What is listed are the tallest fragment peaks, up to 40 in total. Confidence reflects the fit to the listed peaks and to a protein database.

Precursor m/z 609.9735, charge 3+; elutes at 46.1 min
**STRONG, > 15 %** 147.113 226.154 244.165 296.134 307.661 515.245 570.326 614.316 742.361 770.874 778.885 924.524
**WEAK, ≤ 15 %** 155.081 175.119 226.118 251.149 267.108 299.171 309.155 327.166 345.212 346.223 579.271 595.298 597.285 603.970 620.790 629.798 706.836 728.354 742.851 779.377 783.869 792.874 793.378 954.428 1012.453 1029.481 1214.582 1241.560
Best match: RRWDQTADQTPGATPK
ID confidence: almost certain, 99%
Modified residues: none; Elemental formula: C77H122N26O26; Share of listed intensity explained: 68%; Backbone bonds with an ion: 8 of 15
Peaks accounted for: 147.113 y1; 244.165 y2; 345.212 y3; 570.326 y6; 614.316 b4; 307.661 b4++; 1029.481 b8; 515.245 b8++; 579.271 b9++; 629.798 b10++; 706.836 b12++; 792.874 b14++; 226.154 y2-H2O; 597.285 b4-NH3; 1012.453 b8-NH3; 1241.560 b10-NH3; 620.790 b10-H2O++; 783.869 b14-H2O++; 603.970 p-H2O+++; 155.081 internal PG; 226.118 internal PGA; 309.155 internal QTP-H2O; 327.166 internal QTP; 793.378 b14++ isotope

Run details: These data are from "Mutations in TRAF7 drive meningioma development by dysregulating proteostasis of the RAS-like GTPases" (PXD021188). The analysed material came from Homo sapiens. The study asks how loss of the E3 ubiquitin ligase TRAF7, mutated in meningioma, rewires the proteome of primary meningeal cells. These shotgun proteome runs likely compare TRAF7 knockdown (shTRAF7) with GFP control knockdown (shGFP), in triplicate. The sample: material: primary meningeal cells; extract: tryptic digest, total proteome. The peptides come from proteins digested with trypsin. Data acquired on Q Exactive HF.